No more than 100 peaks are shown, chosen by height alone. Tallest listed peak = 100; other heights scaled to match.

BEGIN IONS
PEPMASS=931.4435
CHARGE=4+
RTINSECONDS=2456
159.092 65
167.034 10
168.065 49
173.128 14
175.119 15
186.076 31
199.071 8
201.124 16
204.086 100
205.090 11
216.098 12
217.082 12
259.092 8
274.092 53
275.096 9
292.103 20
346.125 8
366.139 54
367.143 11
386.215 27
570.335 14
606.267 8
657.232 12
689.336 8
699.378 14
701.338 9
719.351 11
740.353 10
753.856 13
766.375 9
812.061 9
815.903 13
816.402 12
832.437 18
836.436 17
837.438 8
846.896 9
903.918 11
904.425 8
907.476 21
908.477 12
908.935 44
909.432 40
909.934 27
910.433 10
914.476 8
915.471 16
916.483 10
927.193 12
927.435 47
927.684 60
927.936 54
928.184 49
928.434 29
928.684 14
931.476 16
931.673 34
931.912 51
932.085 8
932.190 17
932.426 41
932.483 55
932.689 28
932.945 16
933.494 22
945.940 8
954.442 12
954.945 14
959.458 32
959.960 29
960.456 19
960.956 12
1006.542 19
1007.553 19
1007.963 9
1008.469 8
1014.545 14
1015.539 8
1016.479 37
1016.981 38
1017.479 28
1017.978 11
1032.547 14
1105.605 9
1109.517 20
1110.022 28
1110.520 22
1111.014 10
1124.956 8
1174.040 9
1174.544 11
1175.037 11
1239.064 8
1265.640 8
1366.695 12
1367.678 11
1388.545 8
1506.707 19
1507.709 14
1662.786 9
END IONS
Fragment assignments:
| m/z | ion |
|---|---|
| 159.09 | immonium W |
| 927.68 | precursor-NH3^4+ 2nd isotope |
| 927.94 | precursor-NH3^4+ 3rd isotope |
| 927.44 | precursor-NH3^4+ isotope |
| 386.22 | y3 |
| 907.48 | y8 |
| 1506.71 | b13 |
| 1007.55 | y9 isotope |
| 1006.54 | y9 |
| 832.44 | b7 |
| 836.44 | y7 |
| 915.47 | b8-H2O |
| 175.12 | y1 |
| 570.34 | y5 |
| 699.38 | y6 |
| 1507.71 | b13 isotope |
| 954.95 | b16^2+ isotope |
| 1032.55 | b9 |
| 1014.55 | b9-H2O |
| 753.86 | b13^2+ |
| 815.90 | y14^2+ |
| 954.44 | b16^2+ |
| 927.19 | precursor-NH3^4+ |
| 816.40 | y14^2+ isotope |
| 908.48 | y8 isotope |
| 1366.70 | y12 |
| 719.35 | b6 |
| 903.92 | b15^2+ |
| 701.34 | b6-H2O |
| 1662.79 | y29-NH3^2+ |
| 1105.61 | y10 |
| 846.90 | b14^2+ |
| 689.34 | b12^2+ |
| 837.44 | y7 isotope |
| 1265.64 | y11 |
| 606.27 | b5 |
| 346.13 | int. SEE |
| 904.43 | b15^2+ isotope |
Likeliest peptide: YFAHSILTVSEEEWNTGQTYTC(+57.02)VVAHEALPNR
Match probability: 0.99
Modifications: carbamidomethylation on C22; Monoisotopic mass: 3721.7471 Da; Precursor error: -0.6 ppm; Intensity explained: 33%; Bond coverage: 20 of 31; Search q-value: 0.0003; Precursor neutral mass: 3721.745 Da; Residues the ladder does not order: Y1-S5, T8-V9, S10-E12, G17-Q18, T19-Y20, A28-L29, P30-N31

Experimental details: Recorded for this sample: material: plasma. Proteolytic enzyme: trypsin. Ions fragmented via HCD.